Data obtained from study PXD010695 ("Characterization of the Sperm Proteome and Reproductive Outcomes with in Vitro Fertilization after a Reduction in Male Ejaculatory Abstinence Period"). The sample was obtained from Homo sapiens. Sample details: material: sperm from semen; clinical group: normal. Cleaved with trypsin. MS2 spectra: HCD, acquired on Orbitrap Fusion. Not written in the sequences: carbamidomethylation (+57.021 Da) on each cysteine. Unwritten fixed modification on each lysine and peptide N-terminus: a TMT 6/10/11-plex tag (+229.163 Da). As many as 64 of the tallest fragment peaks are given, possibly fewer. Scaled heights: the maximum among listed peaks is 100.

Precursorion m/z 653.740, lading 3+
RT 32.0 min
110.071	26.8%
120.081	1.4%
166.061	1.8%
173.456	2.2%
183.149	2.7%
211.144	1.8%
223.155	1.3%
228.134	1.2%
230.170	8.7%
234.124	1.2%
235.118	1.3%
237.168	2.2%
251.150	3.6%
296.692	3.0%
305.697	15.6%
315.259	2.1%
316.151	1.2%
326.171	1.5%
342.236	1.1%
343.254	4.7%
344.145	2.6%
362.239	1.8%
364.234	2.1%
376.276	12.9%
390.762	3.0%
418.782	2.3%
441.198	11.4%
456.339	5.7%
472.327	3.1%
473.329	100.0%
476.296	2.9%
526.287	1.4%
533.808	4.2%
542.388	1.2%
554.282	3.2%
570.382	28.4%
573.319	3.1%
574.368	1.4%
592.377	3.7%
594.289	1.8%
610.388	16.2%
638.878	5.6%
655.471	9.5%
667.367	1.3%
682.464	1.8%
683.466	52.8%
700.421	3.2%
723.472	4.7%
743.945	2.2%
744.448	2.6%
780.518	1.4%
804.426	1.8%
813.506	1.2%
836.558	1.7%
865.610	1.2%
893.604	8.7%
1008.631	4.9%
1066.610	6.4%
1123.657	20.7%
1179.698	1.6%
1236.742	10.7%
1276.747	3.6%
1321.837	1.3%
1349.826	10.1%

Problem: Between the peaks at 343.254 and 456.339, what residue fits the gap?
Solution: The gap equals 113.085 and corresponds to leucine or isoleucine (L/I), which has a residue mass of 113.084.

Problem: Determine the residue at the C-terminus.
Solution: Lysine, i.e. K.

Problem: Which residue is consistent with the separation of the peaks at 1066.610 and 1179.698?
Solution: The residue matching the gap of 113.088 is leucine or isoleucine (L/I), residue mass 113.084.

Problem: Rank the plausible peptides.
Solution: LLNIPIN(+0.98)DIIHPK
Estimated confidence: almost certain, 99%

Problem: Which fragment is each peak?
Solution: y1 at 376.28; y2 at 473.33; y2++ at 237.17; y3 at 610.39; y3++ at 305.70; y4 at 723.47; y4++ at 362.24; y5 at 836.56; y5++ at 418.78; y6++ at 476.30; y7 at 1066.61; y7++ at 533.81; y8 at 1179.70; y9 at 1276.75; y9++ at 638.88; b1 at 343.25; b2 at 456.34; b3 at 570.38; b4 at 683.47; b5 at 780.52; b6 at 893.60; b7 at 1008.63; b8 at 1123.66; b9 at 1236.74; b10 at 1349.83; b11++ at 743.95; y3-H2O at 592.38; a1 at 315.26; a3 at 542.39; a4 at 655.47; a6 at 865.61; a10 at 1321.84; internal IP-CO at 183.15; internal IP at 211.14; internal IH-CO at 223.16; internal LN at 228.13; internal HP at 235.12; internal IH at 251.15; internal PIN(+0.98) at 326.17; internal IN(+0.98)D at 344.15; internal IIH at 364.23; internal PIN(+0.98)D at 441.20; internal PIN(+0.98)DI at 554.28; internal PIN(+0.98)DII at 667.37; immonium H at 110.07; tag ion at 230.17; b11++ isotope at 744.45